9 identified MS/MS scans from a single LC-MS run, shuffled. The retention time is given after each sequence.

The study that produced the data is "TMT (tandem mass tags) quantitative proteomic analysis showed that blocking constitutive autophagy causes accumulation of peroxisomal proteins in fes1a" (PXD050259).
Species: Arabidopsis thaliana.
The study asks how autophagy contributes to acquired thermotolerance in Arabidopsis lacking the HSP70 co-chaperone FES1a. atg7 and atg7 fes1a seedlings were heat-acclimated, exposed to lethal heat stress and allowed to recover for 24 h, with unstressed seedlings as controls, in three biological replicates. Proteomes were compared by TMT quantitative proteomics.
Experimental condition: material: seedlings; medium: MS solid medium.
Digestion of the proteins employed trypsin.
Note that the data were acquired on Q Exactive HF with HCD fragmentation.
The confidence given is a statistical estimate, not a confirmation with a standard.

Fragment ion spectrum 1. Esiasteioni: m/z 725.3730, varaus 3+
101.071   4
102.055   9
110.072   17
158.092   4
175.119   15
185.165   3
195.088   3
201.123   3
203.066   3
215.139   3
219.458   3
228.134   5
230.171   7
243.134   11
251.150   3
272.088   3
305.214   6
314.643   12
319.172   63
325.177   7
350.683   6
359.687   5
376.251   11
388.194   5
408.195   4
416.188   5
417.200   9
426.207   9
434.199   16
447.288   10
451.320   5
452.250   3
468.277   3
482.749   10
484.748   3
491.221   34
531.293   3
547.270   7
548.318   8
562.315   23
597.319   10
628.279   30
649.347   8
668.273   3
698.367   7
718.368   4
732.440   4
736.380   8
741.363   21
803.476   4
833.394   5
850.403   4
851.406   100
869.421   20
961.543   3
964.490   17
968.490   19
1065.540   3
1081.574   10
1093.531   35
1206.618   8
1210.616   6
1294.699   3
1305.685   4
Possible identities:
- [TMTpro]-AADSSDLELVQLHGN[Deamidated]GSR (near certain, 99%)
Labelled peaks:
851.406 b6
319.172 y3
1093.531 b8
491.221 y5
628.279 y6
562.315 b3
741.363 y7
869.421 y8
968.490 y9
110.072 immonium H
964.490 b7
434.199 y4
175.119 y1
314.643 y6^2+
376.251 b1
243.134 internal LE
1081.574 y10
447.288 b2
426.207 y8-H2O^2+
102.055 immonium E
649.347 b4
736.380 b5
1206.618 b9
305.214 whole tag
1210.616 y11
416.188 y4-H2O
228.134 internal VQ
833.394 b6-H2O
101.071 immonium Q
718.368 b5-H2O
1305.685 b10
158.092 y1-NH3
1065.540 a8
195.088 internal HG
251.150 internal LH
215.139 internal LE-CO
484.748 y9^2+
203.066 internal DS
Elution time: 57.1 minutes

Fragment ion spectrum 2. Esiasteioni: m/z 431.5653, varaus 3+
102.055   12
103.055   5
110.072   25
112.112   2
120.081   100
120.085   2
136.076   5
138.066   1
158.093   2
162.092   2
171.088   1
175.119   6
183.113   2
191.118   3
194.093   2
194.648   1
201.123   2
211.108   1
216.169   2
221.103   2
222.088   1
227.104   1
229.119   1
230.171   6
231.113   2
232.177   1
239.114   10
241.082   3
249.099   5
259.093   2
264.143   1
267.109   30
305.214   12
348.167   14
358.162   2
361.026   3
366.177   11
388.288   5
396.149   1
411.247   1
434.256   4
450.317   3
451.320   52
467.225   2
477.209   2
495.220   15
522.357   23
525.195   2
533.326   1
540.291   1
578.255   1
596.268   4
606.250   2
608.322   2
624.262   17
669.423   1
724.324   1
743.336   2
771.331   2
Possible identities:
- HEVEEFAK[TMTpro] (near certain, 99%)
Labelled peaks:
120.081 immonium F
451.320 y1
267.109 b2
110.072 immonium H
522.357 y2
624.262 b5
495.220 b4
348.167 b3-H2O
102.055 immonium E
305.214 whole tag
366.177 b3
239.114 a2
249.099 b2-H2O
596.268 a5
241.082 internal EE-H2O
467.225 a4
606.250 b5-H2O
771.331 b6
259.093 internal EE
201.123 internal EV-CO
477.209 b4-H2O
743.336 a6
358.162 internal EVE
669.423 y3
211.108 internal EV-H2O
229.119 internal EV
Elution time: 30.7 minutes

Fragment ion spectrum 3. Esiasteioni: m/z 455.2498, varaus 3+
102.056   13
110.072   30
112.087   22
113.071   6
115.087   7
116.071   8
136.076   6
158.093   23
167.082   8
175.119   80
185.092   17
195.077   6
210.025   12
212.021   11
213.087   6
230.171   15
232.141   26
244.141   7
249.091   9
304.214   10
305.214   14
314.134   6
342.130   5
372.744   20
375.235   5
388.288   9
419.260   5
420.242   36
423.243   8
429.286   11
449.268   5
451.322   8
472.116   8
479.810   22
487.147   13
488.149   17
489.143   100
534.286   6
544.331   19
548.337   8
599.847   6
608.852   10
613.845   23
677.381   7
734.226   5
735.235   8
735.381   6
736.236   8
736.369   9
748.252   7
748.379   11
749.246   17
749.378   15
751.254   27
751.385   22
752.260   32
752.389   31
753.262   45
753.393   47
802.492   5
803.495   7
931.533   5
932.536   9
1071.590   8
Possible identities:
- M[Oxidation]EETLHK[TMTpro]R (near certain, 99%)
Labelled peaks:
175.119 y1
110.072 immonium H
158.093 y1-NH3
479.810 y5^2+
112.087 immonium R-NH3
372.744 y3^2+
544.331 y6^2+
305.214 whole tag
102.056 immonium E
429.286 y4^2+
304.214 y2^2+
608.852 y7^2+
249.091 a2
599.847 y7-H2O^2+
213.087 b2-CH4SO
342.130 b3-CH4SO
Elution time: 13.4 minutes

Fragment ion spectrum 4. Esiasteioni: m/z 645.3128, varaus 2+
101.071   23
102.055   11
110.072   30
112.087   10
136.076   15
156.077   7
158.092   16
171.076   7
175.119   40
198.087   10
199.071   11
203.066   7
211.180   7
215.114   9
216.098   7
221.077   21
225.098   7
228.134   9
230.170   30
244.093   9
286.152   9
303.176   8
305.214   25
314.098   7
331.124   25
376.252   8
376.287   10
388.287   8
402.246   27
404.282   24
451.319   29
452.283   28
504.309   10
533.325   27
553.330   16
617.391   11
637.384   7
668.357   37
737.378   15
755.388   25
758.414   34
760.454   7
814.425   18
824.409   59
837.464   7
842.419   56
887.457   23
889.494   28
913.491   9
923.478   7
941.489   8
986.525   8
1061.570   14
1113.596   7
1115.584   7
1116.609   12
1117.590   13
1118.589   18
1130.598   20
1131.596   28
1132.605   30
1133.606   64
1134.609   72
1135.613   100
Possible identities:
- [TMTpro]-FTDSSVQSD (near certain, 99%)
Labelled peaks:
824.409 b5-H2O
842.419 b5
668.357 b3
452.283 b1
755.388 b4
331.124 y3-H2O
305.214 whole tag
101.071 immonium Q
221.077 y2
814.425 a5
553.330 b2
737.378 b4-H2O
913.491 a6
941.489 b6
203.066 y2-H2O
923.478 b6-H2O
Elution time: 44.5 minutes

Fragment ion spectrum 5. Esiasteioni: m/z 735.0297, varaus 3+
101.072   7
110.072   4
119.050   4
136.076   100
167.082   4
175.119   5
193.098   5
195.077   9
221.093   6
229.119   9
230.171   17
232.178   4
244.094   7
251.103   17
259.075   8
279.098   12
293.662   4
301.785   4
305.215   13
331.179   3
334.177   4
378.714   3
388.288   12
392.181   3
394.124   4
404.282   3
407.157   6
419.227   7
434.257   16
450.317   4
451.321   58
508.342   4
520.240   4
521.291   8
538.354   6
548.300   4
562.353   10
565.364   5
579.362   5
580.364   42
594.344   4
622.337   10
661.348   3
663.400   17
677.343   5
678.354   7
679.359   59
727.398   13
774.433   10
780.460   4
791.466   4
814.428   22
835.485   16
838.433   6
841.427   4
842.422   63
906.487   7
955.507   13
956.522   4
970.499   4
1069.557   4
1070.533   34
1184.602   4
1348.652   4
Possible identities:
- [TMTpro]-ESTGYIDYDQM[Oxidation]EK[TMTpro] (near certain, 99%)
Labelled peaks:
136.076 immonium Y
842.422 b5
679.359 b4
451.321 y1
580.364 y2
1070.533 b7
814.428 a5
663.400 y3-CH4SO
251.103 internal DY-CO
434.257 b1
727.398 y3
305.215 whole tag
955.507 b6
279.098 internal DY
622.337 b3
562.353 y2-H2O
229.119 internal ID
521.291 b2
906.487 y5-CH4SO
419.227 y4-H2O^2+
101.072 immonium Q
244.094 internal DQ
221.093 internal GY
407.157 internal YDQ
838.433 y4-NH3
193.098 internal GY-CO
594.344 a3
334.177 internal GYI
394.124 internal DYD
661.348 b4-H2O
392.181 internal YID
Elution time: 50.4 minutes

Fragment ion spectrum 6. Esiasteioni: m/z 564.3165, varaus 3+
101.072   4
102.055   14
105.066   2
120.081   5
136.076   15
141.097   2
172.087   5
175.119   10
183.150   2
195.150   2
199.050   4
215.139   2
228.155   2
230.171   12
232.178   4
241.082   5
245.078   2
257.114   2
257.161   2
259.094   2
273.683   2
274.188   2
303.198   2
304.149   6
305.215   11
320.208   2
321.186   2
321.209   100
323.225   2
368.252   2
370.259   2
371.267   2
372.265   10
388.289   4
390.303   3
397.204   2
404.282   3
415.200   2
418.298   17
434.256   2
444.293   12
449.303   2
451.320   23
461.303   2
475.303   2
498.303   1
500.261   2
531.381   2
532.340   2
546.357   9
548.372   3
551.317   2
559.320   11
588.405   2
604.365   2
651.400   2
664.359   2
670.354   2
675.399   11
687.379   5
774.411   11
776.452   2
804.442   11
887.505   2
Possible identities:
- [TMTpro]-LQEELSQN[Deamidated]GIVR (near certain, 99%)
Labelled peaks:
418.298 b1
102.055 immonium E
444.293 y4
804.442 b4
305.215 whole tag
774.411 y7
559.320 y5
675.399 b3
175.119 y1
546.357 b2
687.379 y6
101.072 immonium Q
390.303 a1
500.261 y9-NH3^2+
776.452 a4
257.161 y2-NH3
670.354 y6-NH3
274.188 y2
Elution time: 61.8 minutes

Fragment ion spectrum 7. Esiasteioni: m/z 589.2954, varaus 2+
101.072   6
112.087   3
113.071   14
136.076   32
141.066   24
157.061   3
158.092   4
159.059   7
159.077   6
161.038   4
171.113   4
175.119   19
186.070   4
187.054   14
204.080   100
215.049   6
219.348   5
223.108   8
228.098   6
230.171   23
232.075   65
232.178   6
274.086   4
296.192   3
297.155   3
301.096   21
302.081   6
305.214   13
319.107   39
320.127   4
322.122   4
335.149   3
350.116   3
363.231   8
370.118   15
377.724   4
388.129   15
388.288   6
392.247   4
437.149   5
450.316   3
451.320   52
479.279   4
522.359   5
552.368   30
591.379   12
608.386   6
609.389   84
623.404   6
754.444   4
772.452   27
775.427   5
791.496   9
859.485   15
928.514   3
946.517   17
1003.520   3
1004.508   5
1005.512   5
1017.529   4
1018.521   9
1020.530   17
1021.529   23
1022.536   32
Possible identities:
- C[Carbamidomethyl]ASSYGTK[TMTpro] (near certain, 99%)
Labelled peaks:
204.080 a2
609.389 y3
232.075 b2
451.320 y1
319.107 b3
136.076 immonium Y
552.368 y2
772.452 y4
141.066 internal AS-H2O
301.096 b3-H2O
946.517 y6
859.485 y5
388.129 b4-H2O
305.214 whole tag
591.379 y3-H2O
159.077 internal AS
377.724 y4-H2O^2+
754.444 y4-H2O
928.514 y6-H2O
Elution time: 18.1 minutes

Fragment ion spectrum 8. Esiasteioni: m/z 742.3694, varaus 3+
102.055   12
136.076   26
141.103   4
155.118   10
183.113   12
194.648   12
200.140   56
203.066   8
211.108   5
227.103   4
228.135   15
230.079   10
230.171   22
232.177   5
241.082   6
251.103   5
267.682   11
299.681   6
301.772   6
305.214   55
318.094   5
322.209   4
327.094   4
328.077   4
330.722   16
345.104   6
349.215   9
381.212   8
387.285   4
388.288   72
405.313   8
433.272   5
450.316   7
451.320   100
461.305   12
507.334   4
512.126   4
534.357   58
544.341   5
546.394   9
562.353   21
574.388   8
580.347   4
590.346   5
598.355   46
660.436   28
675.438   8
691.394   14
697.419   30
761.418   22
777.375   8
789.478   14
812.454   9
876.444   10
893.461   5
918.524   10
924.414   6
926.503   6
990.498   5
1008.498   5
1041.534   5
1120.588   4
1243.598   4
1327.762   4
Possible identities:
- NLK[TMTpro]EESDDNDYM[Oxidation]K[TMTpro] (near certain, 99%)
Labelled peaks:
451.320 y1
534.357 y2-CH4SO
200.140 a2
305.214 whole tag
598.355 y2
697.419 y3-CH4SO
660.436 b3
136.076 immonium Y
761.418 y3
562.353 internal K[TMTpro]E
330.722 b3^2+
228.135 b2
789.478 b4
691.394 internal K[TMTpro]EE
102.055 immonium E
267.682 y2-CH4SO^2+
876.444 y4
230.079 internal DN
918.524 b5
349.215 y3-CH4SO^2+
546.394 internal LK[TMTpro]
203.066 internal SD
381.212 y3^2+
675.438 internal LK[TMTpro]E
299.681 y2^2+
345.104 internal DDN
318.094 internal SDD
211.108 b2-NH3
544.341 internal K[TMTpro]E-H2O
1120.588 b7
580.347 y2-H2O
322.209 b3-NH3^2+
Elution time: 34.4 minutes

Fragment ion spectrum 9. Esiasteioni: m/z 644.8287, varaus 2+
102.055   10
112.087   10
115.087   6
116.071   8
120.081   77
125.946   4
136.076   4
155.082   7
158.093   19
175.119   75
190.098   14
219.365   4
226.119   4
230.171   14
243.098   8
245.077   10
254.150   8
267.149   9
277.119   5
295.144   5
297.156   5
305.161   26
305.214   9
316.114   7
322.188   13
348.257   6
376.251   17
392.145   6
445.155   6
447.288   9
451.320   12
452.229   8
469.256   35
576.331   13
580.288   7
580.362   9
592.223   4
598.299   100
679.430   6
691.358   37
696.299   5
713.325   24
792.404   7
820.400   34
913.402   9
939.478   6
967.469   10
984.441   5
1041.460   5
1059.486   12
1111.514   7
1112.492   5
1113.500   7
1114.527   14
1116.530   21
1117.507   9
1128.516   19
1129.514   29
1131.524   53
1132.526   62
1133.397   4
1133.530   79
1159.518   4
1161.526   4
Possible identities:
- [TMTpro]-AAEDEFFR (near certain, 99%)
Labelled peaks:
598.299 y4
120.081 immonium F
175.119 y1
691.358 b4
469.256 y3
820.400 b5
305.161 y2-NH3
713.325 y5
158.093 y1-NH3
376.251 b1
322.188 y2
576.331 b3
102.055 immonium E
245.077 internal ED
967.469 b6
112.087 immonium R-NH3
305.214 whole tag
267.149 internal FF-CO
447.288 b2
913.402 y7
452.229 y3-NH3
316.114 internal AED
792.404 a5
580.288 y4-H2O
348.257 a1
392.145 internal DEF
445.155 internal AEDE
939.478 a6
277.119 internal EF
295.144 internal FF
696.299 y5-NH3
Elution time: 59.2 minutes